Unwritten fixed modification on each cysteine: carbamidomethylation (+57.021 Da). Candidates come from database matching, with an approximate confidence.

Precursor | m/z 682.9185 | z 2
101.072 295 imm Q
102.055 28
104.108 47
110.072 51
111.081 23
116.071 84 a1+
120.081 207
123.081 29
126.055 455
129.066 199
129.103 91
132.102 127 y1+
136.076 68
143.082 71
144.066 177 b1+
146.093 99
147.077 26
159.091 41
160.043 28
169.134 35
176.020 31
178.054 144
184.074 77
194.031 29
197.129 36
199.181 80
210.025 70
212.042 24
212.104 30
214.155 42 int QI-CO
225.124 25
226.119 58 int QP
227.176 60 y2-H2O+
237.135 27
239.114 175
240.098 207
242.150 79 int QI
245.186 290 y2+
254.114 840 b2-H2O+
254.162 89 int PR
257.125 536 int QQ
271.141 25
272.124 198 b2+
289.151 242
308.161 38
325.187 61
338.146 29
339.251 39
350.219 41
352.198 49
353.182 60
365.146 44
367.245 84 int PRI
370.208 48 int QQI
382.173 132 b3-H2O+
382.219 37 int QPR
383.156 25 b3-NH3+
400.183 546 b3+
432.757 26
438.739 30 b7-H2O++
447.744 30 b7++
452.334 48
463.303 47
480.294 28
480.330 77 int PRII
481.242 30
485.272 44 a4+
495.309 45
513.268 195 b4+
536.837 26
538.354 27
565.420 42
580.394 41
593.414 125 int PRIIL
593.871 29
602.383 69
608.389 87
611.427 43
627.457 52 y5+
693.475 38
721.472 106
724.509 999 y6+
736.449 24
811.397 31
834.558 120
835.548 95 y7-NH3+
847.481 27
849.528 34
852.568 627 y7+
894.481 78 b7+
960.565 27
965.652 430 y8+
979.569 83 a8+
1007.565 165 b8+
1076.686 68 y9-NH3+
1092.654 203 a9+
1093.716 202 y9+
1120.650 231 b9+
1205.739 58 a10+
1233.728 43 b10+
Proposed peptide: [Acetyl]-TQQIQPRIILL - confident
PTMs: acetylation on the N-terminus
Bonds covered: 10 of 10
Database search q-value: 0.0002
Protein: Uncharacterized protein (BOX15_Mlig028919g1, A0A267EVE8)
Location: 2-12
Order not fixed by the main ion series: none

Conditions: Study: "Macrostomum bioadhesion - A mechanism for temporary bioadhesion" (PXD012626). The sample derives from Macrostomum lignano. Recorded for this sample: strain: DV1; material: tail tissue; extract: deglycosylated. The digestion used Lys-N. The measurements used Q Exactive as the mass spectrometer and HCD for fragmentation.